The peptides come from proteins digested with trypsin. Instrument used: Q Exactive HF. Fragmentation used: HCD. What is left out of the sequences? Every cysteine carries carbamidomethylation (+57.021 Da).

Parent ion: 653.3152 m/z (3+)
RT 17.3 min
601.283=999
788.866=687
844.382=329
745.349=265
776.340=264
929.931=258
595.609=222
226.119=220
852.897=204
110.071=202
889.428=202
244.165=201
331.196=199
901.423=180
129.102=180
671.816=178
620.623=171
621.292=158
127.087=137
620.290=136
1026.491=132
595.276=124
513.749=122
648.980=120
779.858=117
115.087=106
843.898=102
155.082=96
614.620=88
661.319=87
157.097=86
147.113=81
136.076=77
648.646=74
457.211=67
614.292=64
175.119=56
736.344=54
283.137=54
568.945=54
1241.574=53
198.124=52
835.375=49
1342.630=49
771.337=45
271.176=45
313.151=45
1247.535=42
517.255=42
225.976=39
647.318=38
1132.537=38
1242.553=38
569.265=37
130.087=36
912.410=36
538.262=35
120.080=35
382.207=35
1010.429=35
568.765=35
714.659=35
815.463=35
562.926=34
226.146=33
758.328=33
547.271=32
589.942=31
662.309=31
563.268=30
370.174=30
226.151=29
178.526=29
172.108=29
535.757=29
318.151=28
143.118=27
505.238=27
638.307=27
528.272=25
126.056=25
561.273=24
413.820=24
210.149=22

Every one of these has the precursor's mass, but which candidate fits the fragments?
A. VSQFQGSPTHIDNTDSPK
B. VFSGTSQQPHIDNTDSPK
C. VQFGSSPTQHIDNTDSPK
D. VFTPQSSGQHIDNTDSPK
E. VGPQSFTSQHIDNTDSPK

E; VGPQSFTSQHIDNTDSPK. Matched b and y ions per candidate: 11 for A, 10 for B, 10 for C, 10 for D and 20 for E.

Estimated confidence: 99%
Peak annotations:
- 601.283: y16^3
- 788.866: y14^2
- 844.382: y15-NH3^2
- 745.349: y13^2
- 776.340: y7
- 929.931: y17^2
- 226.119: internal-PQ
- 852.897: y15^2
- 110.071: immonium H
- 889.428: y8
- 244.165: y2
- 331.196: y3
- 901.423: y16^2
- 129.102: a2
- 671.816: y12^2
- 620.623: y17^3 13C
- 621.292: y11^2
- 127.087: internal-GP-CO
- 620.290: y17^3
- 1026.491: y9
- 513.749: y9^2
- 779.858: y14-H2O^2
- 843.898: y15-H2O^2
- 155.082: internal-GP
- 661.319: y6
- 157.097: b2
- 147.113: y1
- 736.344: y13-H2O^2
- 1241.574: y11
- 198.124: internal-PQ-CO
- 1342.630: y12
- 313.151: internal-PQS
- 647.318: prec-H2O^3
- 569.265: y10-NH3^2
- 130.087: y1-NH3
- 120.080: immonium F
- 382.207: b4
- 568.765: y10-H2O^2
- 758.328: y7-H2O
- 547.271: y5
- 370.174: internal-GPQS
- 505.238: y9-NH3^2